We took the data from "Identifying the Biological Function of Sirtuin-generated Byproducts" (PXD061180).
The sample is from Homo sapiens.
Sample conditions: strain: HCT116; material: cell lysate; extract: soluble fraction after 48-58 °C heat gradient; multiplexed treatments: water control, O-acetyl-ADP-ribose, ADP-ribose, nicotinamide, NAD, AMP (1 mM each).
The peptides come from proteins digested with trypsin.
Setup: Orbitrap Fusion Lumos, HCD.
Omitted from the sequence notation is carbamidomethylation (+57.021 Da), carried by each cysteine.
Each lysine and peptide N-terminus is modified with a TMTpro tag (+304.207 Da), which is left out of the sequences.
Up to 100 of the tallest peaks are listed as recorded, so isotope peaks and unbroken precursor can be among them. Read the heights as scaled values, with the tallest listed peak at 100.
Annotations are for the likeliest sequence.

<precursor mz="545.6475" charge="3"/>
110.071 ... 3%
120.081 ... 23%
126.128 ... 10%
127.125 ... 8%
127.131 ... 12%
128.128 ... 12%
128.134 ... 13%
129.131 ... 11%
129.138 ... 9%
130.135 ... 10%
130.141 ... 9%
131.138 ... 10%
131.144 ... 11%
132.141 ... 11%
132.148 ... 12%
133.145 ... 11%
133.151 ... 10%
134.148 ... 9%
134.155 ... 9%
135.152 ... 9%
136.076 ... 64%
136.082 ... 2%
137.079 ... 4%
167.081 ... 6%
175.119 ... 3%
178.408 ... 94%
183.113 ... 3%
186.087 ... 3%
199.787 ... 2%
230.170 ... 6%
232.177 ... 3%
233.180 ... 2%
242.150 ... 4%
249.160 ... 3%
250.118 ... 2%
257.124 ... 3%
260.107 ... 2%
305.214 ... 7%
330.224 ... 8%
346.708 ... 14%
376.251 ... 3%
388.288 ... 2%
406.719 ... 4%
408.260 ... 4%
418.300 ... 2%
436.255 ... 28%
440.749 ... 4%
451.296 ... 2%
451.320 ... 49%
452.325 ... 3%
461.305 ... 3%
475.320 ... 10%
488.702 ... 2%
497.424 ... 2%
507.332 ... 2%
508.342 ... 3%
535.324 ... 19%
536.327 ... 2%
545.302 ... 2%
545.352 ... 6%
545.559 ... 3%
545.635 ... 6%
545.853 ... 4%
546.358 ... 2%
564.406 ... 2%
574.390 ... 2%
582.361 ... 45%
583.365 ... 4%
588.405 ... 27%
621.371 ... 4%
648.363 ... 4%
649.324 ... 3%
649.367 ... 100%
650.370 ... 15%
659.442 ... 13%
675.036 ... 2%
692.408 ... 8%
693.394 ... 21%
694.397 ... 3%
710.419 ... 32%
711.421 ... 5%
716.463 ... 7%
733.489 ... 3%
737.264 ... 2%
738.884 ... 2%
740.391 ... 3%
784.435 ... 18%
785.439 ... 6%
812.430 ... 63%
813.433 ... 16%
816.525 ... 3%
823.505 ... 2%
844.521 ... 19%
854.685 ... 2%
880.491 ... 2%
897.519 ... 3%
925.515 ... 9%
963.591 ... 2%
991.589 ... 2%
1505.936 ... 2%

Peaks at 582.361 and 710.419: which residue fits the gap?
The spacing of 128.058 matches glutamine (Q), whose residue mass is 128.059.

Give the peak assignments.
451.320 = y1+ | 582.361 = y2+ | 710.419 = y3+ | 823.505 = y4+ | 436.255 = b1+ | 535.324 = b2+ | 649.367 = b3+ | 812.430 = b4+ | 925.515 = b5+ | 692.408 = y3-H2O+ | 693.394 = y3-NH3+ | 408.260 = a1+ | 507.332 = a2+ | 621.371 = a3+ | 784.435 = a4+ | 897.519 = a5+ | 242.150 = int IQ | 260.107 = int QM | 136.076 = imm. Y | 305.214 = cleaved tag | 126.128 = reporter ion | 127.125 = reporter ion | 127.131 = reporter ion | 128.128 = reporter ion | 128.134 = reporter ion | 129.131 = reporter ion | 129.138 = reporter ion | 130.135 = reporter ion | 130.141 = reporter ion | 131.138 = reporter ion | 131.144 = reporter ion | 132.141 = reporter ion | 132.148 = reporter ion | 133.145 = reporter ion | 133.151 = reporter ion | 134.148 = reporter ion | 134.155 = reporter ion | 135.152 = reporter ion | 137.079 = imm. Y isotope | 452.325 = y1+ isotope | 536.327 = b2+ isotope | 583.365 = y2+ isotope | 650.370 = b3+ isotope | 694.397 = y3-NH3+ isotope | 711.421 = y3+ isotope | 785.439 = a4+ isotope | 813.433 = b4+ isotope

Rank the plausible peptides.
#1 MVNYIQMK (prob. 99%)

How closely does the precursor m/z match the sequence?
Taking 545.6466 as the calculated m/z, the error equals +1.6 ppm.

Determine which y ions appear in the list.
y1, y2, y3 and y4.